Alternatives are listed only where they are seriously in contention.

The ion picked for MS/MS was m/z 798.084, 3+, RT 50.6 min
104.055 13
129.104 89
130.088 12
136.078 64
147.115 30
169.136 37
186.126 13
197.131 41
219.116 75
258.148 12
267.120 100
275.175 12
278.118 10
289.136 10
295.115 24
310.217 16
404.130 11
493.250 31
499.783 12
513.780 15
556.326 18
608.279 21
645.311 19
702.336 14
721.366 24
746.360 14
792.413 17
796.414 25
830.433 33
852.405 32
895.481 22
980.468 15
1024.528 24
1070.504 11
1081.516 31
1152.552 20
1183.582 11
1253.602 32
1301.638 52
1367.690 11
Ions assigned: 104.06 immonium M, 129.10 y1-H2O, 130.09 y1-NH3, 147.12 y1, 258.15 y2-NH3, 275.18 y2, 289.14 b2, 310.22 internal-PVI, 404.13 internal-C(+57.02)NE, 493.25 y4, 513.78 b9++, 608.28 y5, 645.31 b5, 702.34 b6, 721.37 y6, 792.41 parent-NH3+++, 830.43 b7, 852.41 y7, 980.47 y8, 1081.52 y9, 1152.55 y10, 1253.60 y11
Putative peptide: KC(+57.02)NELGKPVITATQMLDSMQK
Probability correct: 99%
Alternatives: -
Elemental formula: C100H174N28O33S3
Explained intensity: 47%
Bonds covered: 15 of 20
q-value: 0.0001
Source protein: Pyruvate kinase (pyk, A0AAW9JYQ7)
Position in protein: 266-286
Protein's organism: Carnobacterium maltaromaticum
Residues whose order the peaks leave open: K1-C2, N3-L5, P8-V9, S18-M19
Likely also present: YMGGYEVC(+57.02)YNLVK [z=2] - 295.12 b2, 796.41 y6, 895.48 y7, 1024.53 y8, 1301.64 y11

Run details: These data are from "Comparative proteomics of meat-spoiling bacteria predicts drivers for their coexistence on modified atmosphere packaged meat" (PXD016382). Sample details: material: bacterial cells; medium: meat simulation medium; time: exponential growth phase. The digestion used trypsin. Acquired on Q Exactive HF-X with HCD.